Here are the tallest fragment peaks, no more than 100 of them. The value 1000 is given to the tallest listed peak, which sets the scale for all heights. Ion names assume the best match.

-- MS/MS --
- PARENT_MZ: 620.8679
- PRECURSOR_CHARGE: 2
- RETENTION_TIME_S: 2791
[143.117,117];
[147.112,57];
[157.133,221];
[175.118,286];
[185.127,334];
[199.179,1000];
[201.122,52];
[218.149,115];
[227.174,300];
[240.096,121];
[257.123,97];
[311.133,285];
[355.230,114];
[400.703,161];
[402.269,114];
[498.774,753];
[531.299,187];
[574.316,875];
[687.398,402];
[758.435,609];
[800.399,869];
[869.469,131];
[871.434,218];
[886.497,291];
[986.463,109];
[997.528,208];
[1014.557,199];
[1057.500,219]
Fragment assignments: 147.112: y1, 157.133: int. AI-CO, 185.127: int. AI, 199.179: a2, 201.122: y2-NH3, 218.149: y2, 227.174: b2, 257.123: int. QQ, 355.230: b3, 402.269: y4, 498.774: y10-H2O^2, 574.316: y6, 687.398: y7, 758.435: y8, 869.469: y9-NH3, 886.497: y9, 997.528: y10-NH3, 1014.557: y10
Interpretation: LIQQAIGDALAK [high, 99%]
Modifications: none | Elemental formula: C55H97N15O17 | Monoisotopic mass: 1239.7187 Da | Matched intensity: 70% | Neutral mass: 1239.721 Da

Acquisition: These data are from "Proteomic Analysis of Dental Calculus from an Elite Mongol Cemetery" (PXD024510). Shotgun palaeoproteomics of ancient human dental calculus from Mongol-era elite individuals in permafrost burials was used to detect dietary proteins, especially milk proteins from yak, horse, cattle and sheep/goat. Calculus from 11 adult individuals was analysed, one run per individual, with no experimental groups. The sample: organism: Homo sapiens; material: dental calculus (archaeological); extract: SP3 protein extraction, trypsin digest. Enzyme: trypsin.